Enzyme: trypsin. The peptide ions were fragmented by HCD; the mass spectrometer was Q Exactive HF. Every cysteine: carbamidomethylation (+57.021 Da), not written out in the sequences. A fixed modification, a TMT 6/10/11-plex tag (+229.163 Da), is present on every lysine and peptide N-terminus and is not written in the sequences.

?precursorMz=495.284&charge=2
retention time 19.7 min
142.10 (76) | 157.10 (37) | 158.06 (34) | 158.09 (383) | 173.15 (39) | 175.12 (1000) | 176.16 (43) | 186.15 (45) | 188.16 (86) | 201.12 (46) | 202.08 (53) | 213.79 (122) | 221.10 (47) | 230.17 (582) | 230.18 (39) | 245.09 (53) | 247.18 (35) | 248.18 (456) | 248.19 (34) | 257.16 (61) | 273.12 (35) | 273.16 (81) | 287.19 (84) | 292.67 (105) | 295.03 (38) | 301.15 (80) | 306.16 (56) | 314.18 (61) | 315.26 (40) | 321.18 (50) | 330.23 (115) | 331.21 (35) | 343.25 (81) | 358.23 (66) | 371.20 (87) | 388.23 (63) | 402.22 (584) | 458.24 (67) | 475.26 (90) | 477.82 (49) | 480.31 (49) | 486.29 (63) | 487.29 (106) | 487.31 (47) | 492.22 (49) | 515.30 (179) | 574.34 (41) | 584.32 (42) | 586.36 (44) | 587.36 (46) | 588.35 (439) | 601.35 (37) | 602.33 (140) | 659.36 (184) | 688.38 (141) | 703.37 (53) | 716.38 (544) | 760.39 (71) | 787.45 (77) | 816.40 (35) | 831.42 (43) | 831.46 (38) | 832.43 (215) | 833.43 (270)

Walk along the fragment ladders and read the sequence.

With a charge of 2+, the precursor at m/z 495.284 amounts to 988.553 Da as a neutral molecule.

y ladder, starting at 19.018 for water plus a proton, read from the C-terminus:
y1 175.12: +156.10 = R
y3 388.23: +213.11 = perhaps G + R, or N + V (order unknown)
y5 588.35: +200.12 = perhaps L/I + S, or T + V (order unknown)
y6 703.37: +115.02 = D
From the last y ion up to MH+: 286.19 = G with the terminal +229.16

b series, read from the N-terminus, starting from a proton (1.007):
b1 287.19: +286.18 = G with the terminal +229.16
b2 402.22: +115.03 = D
b4 602.33: +200.11 = perhaps L/I + S, or T + V (order unknown)
b5 716.38: +114.05 = N
Between the last b ion and the whole peptide (MH+ - H2O): 255.17 = perhaps R + V (order unknown)

Between the cleavages of b 716.38 and y 175.12, by the precursor mass: 99.07 = V

The steps fix GD[200.11]NVR, where a mass stands for residues that they leave open.

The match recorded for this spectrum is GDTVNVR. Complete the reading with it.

The gap of 200.11 is TV, calculated 200.116.
Its calculated mass is 988.550 Da, and the precursor gives 988.553.

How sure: almost certain
Fragment matches: {"175.12": "y1", "388.23": "y3", "588.35": "y5", "703.37": "y6", "287.19": "b1", "402.22": "b2", "602.33": "b4", "716.38": "b5", "158.09": "y1-NH3", "257.16": "y2-NH3", "371.20": "y3-NH3", "584.32": "b4-H2O", "574.34": "a4", "688.38": "a5", "201.12": "internal-TV", "230.17": "cleaved tag"}